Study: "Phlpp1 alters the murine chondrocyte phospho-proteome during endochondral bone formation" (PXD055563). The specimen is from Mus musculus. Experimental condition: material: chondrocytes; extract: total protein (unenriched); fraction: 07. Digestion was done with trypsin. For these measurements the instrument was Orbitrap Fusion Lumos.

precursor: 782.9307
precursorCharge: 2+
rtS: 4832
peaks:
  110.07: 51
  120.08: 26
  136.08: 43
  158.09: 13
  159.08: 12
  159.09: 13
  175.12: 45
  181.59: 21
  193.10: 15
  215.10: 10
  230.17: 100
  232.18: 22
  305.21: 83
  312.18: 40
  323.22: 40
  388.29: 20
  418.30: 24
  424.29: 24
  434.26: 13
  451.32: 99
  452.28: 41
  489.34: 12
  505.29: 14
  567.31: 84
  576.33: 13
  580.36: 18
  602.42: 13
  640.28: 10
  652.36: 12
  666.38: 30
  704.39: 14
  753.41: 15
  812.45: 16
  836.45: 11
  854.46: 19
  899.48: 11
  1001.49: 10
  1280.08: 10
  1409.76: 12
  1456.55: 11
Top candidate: [+304.2071]-FDVSTMEK[+304.2071]
How sure: confident
Chemical formula: C57[13C]14H115N11[15N]4O21S; Monoisotopic mass: 1563.8464 Da; Error: +0.3 ppm; Explained intensity: 44%; Bonds covered: 7 of 7; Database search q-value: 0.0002; Protein's organism: Mus musculus; Precursor neutral mass: 1563.847 Da
Peak assignments: [(451.32, "y1"), (567.31, "b2"), (305.21, "cleaved tag"), (452.28, "b1"), (666.38, "b3"), (120.08, "F immonium"), (424.29, "a1"), (854.46, "b5"), (580.36, "y2"), (812.45, "y4"), (753.41, "b4"), (899.48, "y5"), (836.45, "b5-H2O")]